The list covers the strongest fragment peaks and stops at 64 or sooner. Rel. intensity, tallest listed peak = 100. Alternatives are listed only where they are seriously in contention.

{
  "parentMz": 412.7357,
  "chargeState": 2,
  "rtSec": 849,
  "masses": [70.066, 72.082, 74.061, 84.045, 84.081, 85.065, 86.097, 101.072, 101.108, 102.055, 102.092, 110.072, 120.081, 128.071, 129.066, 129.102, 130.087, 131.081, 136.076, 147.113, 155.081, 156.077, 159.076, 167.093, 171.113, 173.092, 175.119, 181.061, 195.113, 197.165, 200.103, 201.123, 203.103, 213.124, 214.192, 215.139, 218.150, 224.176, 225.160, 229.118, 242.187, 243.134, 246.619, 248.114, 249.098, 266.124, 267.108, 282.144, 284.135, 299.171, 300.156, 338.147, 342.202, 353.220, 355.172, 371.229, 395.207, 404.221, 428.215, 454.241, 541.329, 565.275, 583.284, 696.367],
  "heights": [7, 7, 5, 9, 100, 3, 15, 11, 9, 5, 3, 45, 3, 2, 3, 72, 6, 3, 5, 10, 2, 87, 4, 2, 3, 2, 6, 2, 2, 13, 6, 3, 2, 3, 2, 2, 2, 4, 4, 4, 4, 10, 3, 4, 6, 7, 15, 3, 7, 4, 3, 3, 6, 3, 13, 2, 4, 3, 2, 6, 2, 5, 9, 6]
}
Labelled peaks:
m/z 156.077: y1 +H
m/z 284.135: y2 +Q
m/z 355.172: y3 +A
m/z 454.241: y4 +V
m/z 583.284: y5 +E
m/z 696.367: y6 +L
m/z 242.187: b2 +KL
m/z 371.229: b3 +E
m/z 541.329: b5 +VA
m/z 266.124: y2-H2O
m/z 267.108: y2-NH3
m/z 338.147: y3-NH3
m/z 565.275: y5-H2O
m/z 224.176: b2-H2O
m/z 225.160: b2-NH3
m/z 353.220: b3-H2O
m/z 101.108: a1
m/z 214.192: a2
m/z 404.221: prec-NH3²⁺
m/z 171.113: internal-VA
m/z 200.103: internal-AQ
m/z 201.123: internal-EV-CO
m/z 215.139: internal-LE-CO
m/z 229.118: internal-EV
m/z 243.134: internal-LE
m/z 282.144: internal-EVA-H2O
m/z 299.171: internal-VAQ
m/z 300.156: internal-EVA
m/z 342.202: internal-LEV
m/z 428.215: internal-EVAQ
m/z 72.082: imm V
m/z 84.045: imm E-H2O
m/z 84.081: imm K-NH3
m/z 86.097: imm L/I
m/z 101.072: imm Q
m/z 102.055: imm E
m/z 110.072: imm H
Best candidate: KLEVAQH
Posterior probability: 99%
Alternatives: none
Modified residues: none
Theoretical neutral mass: 823.4552 Da
Precursor mass error: +2.0 ppm
Intensity explained: 71%
Cleavages seen: 6 of 6
From protein: Large ribosomal subunit protein eL43 (rpl-37A, Q9U2A8)
Location: 28-34
Observed mass: 823.457 Da

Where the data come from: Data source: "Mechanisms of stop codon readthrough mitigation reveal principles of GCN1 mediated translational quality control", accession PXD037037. The study covers Caenorhabditis elegans and Homo sapiens. The peptides come from proteins digested with trypsin. Mass spectrometer: Q Exactive HF. Fragmentation method: HCD.